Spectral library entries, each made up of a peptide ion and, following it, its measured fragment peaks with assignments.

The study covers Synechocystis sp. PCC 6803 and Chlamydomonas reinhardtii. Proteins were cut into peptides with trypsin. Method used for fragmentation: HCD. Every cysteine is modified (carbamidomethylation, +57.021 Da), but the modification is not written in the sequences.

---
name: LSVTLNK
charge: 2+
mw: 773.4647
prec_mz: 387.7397
mz: [120.186, 122.422, 129.102, 173.128, 201.124, 207.197, 226.275, 231.608, 250.325, 261.155, 288.155, 294.741, 316.135, 330.166, 355.138, 365.147, 374.240, 424.835, 463.054, 475.287, 574.355, 604.363, 661.388]
intensity: [10, 9, 23, 22, 13, 13, 100, 9, 10, 27, 12, 9, 8, 11, 10, 9, 21, 10, 11, 24, 36, 11, 69]
assignment: [null, null, "y1-H2O", "a2", "b2", null, null, null, null, "y2", "internal SVT", null, null, null, null, null, "y3", null, null, "y4", "y5", null, "y6"]
Chance of being right: 0.99

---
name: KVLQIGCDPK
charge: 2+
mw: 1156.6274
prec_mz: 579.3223
mz: [129.102, 144.889, 147.112, 154.376, 168.086, 183.148, 216.281, 226.155, 226.275, 242.150, 244.165, 302.386, 341.254, 354.933, 355.233, 356.553, 446.171, 452.288, 556.215, 576.242, 582.397, 689.323, 817.385, 914.473, 927.150, 930.463, 1029.535]
intensity: [56, 4, 8, 4, 4, 4, 4, 16, 85, 7, 100, 3, 5, 4, 5, 4, 15, 4, 6, 14, 7, 19, 10, 49, 4, 23, 11]
assignment: ["y1-H2O", null, "y1", null, null, null, null, "y2-H2O", null, "internal LQ", "y2", null, "b3", null, "internal LQI", null, "internal IGCD", "b4-NH3", null, "y5", "b5", "y6", "y7", "b8", null, "y8", "y9"]
Chance of being right: 0.99